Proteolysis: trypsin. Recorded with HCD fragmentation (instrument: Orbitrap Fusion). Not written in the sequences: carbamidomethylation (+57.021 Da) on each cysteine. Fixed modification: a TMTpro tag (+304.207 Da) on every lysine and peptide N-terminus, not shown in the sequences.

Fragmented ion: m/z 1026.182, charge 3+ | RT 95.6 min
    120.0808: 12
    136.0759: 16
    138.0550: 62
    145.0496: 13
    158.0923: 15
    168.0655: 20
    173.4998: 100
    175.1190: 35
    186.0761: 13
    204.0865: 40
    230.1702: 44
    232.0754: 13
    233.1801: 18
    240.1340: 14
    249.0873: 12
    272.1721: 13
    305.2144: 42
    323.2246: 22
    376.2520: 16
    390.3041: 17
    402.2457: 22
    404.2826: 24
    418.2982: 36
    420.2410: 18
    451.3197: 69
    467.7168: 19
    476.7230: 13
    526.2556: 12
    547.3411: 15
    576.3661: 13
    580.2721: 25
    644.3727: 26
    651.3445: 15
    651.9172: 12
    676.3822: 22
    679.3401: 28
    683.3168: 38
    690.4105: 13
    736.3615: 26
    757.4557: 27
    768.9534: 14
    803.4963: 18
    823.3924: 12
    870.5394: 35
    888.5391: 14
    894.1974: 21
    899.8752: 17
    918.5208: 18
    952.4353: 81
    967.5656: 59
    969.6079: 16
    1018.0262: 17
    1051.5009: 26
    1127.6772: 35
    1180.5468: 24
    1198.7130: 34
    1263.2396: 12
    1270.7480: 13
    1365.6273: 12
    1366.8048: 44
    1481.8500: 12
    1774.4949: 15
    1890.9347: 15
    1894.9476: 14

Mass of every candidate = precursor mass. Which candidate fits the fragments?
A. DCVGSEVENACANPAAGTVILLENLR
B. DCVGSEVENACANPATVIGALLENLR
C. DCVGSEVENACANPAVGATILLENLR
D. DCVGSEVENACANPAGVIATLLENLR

Choose A, DCVGSEVENACANPAAGTVILLENLR. b and y ions matched to peaks: 18 for A, 15 for B, 16 for C and 15 for D.

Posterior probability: 0.99
Ion assignments:
952.4353: b6
1366.8048: y13
305.2144: whole tag
870.5394: y7
1127.6772: y10
175.1190: y1
1198.7130: y11
679.3401: b3
757.4557: y6
644.3727: y5
1051.5009: b7
736.3615: b4
580.2721: b2
1180.5468: b8
402.2457: y3
420.2410: b1
969.6079: y8
158.0923: y1-NH3
651.3445: a3
240.1340: internal PAA
1365.6273: b10
823.3924: b5